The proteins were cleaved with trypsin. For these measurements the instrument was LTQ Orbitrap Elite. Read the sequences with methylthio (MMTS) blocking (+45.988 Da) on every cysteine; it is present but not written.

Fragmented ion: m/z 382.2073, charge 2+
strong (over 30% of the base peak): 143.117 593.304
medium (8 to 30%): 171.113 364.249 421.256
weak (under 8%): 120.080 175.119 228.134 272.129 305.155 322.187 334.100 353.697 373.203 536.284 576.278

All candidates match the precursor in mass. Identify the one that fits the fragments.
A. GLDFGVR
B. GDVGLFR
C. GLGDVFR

The answer is C, GLGDVFR.

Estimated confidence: very strong, 99%
Assignments: 120.08: Imm-F, 143.12: a2, 171.11: b2, 175.12: y1, 228.13: b3, 322.19: y2, 353.70: y6²⁺, 373.20: precursor-H2O²⁺, 421.26: y3, 536.28: y4, 576.28: y5-NH3, 593.30: y5